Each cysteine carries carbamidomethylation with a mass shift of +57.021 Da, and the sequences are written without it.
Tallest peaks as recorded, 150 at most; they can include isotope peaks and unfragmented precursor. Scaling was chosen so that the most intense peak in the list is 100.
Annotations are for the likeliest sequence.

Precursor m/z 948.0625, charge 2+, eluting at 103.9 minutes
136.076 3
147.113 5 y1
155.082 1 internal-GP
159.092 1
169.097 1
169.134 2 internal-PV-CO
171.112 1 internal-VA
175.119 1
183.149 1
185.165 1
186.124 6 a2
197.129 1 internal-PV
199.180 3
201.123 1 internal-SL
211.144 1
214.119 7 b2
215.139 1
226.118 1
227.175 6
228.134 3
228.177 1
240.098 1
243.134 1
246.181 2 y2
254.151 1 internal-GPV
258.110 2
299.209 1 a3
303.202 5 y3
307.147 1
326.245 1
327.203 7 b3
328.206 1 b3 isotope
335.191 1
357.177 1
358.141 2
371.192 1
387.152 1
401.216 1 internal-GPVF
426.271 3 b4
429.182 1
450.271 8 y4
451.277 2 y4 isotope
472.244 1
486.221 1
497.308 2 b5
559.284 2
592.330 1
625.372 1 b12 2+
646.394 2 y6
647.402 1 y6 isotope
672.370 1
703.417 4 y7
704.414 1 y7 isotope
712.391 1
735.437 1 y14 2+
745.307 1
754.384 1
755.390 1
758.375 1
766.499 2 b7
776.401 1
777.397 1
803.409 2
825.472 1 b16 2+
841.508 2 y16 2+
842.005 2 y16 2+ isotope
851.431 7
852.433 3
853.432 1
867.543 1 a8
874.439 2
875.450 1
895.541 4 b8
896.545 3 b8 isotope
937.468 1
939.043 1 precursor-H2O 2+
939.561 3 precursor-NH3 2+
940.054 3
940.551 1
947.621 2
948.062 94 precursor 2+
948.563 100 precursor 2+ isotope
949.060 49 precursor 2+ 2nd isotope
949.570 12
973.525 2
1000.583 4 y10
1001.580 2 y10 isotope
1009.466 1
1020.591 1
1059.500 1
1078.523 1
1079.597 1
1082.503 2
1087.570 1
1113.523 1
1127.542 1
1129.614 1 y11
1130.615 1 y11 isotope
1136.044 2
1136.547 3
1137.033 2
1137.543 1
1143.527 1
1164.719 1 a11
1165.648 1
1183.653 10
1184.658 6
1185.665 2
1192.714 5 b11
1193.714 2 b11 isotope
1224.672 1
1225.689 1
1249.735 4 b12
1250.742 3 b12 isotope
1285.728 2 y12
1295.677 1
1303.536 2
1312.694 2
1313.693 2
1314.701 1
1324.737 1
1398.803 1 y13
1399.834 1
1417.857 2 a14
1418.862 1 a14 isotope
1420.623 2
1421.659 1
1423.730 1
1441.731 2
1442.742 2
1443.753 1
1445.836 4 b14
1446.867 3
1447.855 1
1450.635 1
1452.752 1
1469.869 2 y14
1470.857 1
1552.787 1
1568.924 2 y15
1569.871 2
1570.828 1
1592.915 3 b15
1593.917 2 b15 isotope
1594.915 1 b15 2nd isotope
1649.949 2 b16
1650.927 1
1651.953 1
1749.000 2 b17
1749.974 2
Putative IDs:
1. NVLVALREPSLGPVFGVK - 99%
Error: +3.4 ppm
Explained intensity: 71%
Backbone bonds with an ion: 13 of 17
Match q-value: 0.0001
Precursor neutral mass: 1894.110 Da
Order not fixed by the main ion series: N1-V2, P9-L11, P13-V14

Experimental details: Proteolysis: trypsin.